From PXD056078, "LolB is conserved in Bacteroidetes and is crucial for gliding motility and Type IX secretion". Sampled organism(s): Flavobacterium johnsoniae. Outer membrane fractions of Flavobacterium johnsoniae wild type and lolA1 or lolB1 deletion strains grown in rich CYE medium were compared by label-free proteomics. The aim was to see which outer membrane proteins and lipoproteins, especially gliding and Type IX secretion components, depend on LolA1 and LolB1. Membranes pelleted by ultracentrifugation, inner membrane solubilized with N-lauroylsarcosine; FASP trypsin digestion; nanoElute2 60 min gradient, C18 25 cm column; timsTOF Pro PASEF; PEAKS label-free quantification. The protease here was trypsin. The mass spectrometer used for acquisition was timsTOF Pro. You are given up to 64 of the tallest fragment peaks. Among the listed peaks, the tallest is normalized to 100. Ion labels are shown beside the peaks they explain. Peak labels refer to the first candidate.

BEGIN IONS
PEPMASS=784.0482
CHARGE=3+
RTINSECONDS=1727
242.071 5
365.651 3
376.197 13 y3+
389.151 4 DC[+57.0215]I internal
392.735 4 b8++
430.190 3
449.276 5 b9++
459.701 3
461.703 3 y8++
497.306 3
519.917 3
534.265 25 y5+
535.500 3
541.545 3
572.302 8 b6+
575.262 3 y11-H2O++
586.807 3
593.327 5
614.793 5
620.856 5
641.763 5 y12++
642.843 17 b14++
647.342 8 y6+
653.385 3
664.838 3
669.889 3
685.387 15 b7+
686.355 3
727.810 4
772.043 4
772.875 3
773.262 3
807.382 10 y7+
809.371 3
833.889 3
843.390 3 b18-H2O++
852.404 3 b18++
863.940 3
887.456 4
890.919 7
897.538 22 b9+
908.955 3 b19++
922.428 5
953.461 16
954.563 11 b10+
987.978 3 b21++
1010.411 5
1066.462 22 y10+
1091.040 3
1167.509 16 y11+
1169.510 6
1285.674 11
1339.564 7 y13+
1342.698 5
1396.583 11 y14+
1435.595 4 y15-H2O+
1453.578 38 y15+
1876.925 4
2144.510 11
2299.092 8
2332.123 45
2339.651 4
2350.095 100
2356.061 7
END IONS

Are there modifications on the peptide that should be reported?
Yes: carbamidomethylation on C18.

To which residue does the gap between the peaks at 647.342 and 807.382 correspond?
Taking the difference yields 160.040, in agreement with cysteine (C) with carbamidomethylation, residue mass 160.031.

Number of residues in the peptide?
It has 24 residues.

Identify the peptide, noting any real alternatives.
1) ATGKDVIVIGGGDTGSDC[+57.0215]IGTSNR | confident